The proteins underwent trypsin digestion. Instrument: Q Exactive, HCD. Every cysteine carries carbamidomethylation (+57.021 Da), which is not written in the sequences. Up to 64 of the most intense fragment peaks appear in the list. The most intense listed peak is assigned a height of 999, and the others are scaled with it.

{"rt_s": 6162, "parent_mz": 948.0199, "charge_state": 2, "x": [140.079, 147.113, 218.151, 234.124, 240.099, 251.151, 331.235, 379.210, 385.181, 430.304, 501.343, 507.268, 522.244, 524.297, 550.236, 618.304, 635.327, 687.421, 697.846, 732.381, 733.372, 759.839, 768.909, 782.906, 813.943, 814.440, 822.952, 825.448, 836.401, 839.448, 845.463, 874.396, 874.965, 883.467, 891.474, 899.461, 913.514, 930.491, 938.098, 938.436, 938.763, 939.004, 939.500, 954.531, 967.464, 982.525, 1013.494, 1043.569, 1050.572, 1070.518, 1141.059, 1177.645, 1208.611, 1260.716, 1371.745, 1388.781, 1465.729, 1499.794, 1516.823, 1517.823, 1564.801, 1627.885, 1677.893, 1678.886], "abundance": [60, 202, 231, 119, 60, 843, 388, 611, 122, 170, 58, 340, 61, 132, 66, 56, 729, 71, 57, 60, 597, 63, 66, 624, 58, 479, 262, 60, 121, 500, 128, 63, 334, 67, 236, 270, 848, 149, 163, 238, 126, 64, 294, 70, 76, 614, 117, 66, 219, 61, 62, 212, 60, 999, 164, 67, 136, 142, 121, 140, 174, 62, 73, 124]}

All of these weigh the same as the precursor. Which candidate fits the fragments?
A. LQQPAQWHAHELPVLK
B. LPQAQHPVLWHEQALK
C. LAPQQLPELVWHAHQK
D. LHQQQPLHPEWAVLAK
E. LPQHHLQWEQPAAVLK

Which one? D, LHQQQPLHPEWAVLAK. Count of matched b and y ions: 3 for A, 6 for B, 3 for C, 29 for D and 8 for E.

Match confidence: confident, 99%
Explained peaks: 1260.716 is y11, 913.514 is y8, 251.151 is b2, 635.327 is b5, 782.906 is b13^2+, 982.525 is b8, 379.210 is b3, 733.372 is b12^2+, 839.448 is b14^2+, 814.440 is y14-NH3^2+, 331.235 is y3, 507.268 is b4, 874.965 is b15^2+, 939.500 is precursor-NH3^2+, 822.952 is y14^2+, 891.474 is y15^2+, 218.151 is y2, 1050.572 is y9, 147.113 is y1, 1564.801 is b13, 430.304 is y4, 1371.745 is y12-NH3, 1499.794 is y13-NH3, 1517.823 is y13 isotope, 1465.729 is b12, 845.463 is b7, 1678.886 is b14 isotope, 385.181 is internal QQQ, 1516.823 is y13, 1677.893 is b14, 687.421 is y6, 954.531 is a8, 1388.781 is y12, 939.004 is precursor-H2O^2+, 522.244 is internal HQQQ, 1208.611 is b10, 732.381 is b6, 813.943 is y14-H2O^2+, 501.343 is y5, 697.846 is b11^2+, 618.304 is b5-NH3